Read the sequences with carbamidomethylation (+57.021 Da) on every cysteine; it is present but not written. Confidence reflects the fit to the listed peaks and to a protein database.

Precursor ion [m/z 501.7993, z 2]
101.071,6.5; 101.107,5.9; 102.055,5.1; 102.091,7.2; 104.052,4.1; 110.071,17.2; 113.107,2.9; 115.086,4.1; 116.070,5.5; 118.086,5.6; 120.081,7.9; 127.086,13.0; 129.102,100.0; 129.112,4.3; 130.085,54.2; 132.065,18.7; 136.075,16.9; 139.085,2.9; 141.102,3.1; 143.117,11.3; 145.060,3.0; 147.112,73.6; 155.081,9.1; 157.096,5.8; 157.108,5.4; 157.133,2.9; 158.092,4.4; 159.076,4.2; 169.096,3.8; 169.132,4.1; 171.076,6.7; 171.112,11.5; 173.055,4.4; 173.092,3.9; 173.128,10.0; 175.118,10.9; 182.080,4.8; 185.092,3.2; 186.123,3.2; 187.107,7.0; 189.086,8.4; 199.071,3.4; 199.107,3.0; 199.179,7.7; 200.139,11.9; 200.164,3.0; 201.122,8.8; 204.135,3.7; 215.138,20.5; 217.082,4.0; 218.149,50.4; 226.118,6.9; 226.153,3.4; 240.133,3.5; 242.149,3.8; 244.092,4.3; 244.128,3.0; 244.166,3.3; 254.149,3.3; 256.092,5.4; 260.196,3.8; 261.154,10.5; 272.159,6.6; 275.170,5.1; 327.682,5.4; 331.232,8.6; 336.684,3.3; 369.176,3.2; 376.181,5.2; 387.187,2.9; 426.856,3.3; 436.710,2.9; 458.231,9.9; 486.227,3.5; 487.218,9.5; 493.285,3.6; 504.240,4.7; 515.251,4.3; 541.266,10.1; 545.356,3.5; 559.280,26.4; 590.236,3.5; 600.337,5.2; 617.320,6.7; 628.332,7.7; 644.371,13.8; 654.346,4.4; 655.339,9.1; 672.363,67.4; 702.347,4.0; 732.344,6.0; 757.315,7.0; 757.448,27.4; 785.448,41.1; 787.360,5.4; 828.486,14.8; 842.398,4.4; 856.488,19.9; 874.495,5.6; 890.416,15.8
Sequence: RTAETLLAK
Reliability: 0.98
Modified residues: none; Elemental formula: C43H79N13O14; Error: -2.9 ppm; Share of listed intensity explained: 59%; Backbone bonds with an ion: 5 of 8; Measured neutral mass: 1001.584 Da; Order taken from the database: R1-E4
Fragment ions:
mz,ion
101.107,immonium K
102.055,immonium E
129.102,y1-H2O
129.112,a1
130.085,y1-NH3
147.112,y1
155.081,int. TA-H2O
173.092,int. TA
200.139,y2-H2O
201.122,y2-NH3
215.138,int. TL
218.149,y2
327.682,b6-H2O²⁺
331.232,y3
336.684,b6²⁺
458.231,b4
493.285,prec-NH3²⁺
541.266,b5-H2O
545.356,y5
559.280,b5
644.371,a6
654.346,b6-H2O
655.339,b6-NH3
672.363,b6
757.448,a7
785.448,b7
828.486,y8-H2O
856.488,b8

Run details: The peptides result from digestion with trypsin. Instrument = Q Exactive; fragmentation = HCD.